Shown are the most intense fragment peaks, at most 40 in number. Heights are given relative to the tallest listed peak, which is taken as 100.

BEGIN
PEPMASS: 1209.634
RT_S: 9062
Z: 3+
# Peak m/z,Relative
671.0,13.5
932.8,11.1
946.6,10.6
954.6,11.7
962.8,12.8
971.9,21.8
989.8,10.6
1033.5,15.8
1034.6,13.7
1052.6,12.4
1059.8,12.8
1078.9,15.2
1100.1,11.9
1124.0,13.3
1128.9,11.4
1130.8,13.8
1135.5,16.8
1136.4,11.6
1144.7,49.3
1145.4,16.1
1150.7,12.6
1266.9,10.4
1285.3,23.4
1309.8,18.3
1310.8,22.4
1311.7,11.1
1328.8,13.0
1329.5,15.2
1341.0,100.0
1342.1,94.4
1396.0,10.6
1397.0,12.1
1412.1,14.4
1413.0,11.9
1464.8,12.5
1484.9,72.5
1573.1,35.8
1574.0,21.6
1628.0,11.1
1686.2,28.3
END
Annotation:
- 1573.1: y15
- 1686.2: y16 +I
- 1328.8: y25^2+
- 1396.0: y14-NH3
- 954.6: b9-NH3
- 962.8: b18-H2O^2+
- 971.9: b18^2+ or b9
- 1574.0: y15 isotope
Best match: DFVNALPTLPDSKEVESVIC[Carbamidomethyl]APAIQ[Deamidated]LDALTTAVK
Estimated confidence: very low, 20%
Competing matches: DFVN[Deamidated]ALPTLPDSKEVESVIC[Carbamidomethyl]APAIQLDALTTAVK (very low, 15%)
Same sequence; the site is what is uncertain.

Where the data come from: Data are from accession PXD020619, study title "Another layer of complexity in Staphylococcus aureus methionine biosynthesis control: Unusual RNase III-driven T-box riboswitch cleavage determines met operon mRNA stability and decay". organism=Staphylococcus aureus subsp. aureus str. Newman. Sample conditions: strain: Newman; material: cells; medium: chemically defined medium without methionine; treatment: methionine addition after methionine deprivation; dose: 10 mM methionine; time: 60 min after methionine addition; method: Orbitrap Elite, label-free. Digestion: trypsin. Fragmentation type: CID. Expect fragment mass errors of up to 0.5 m/z.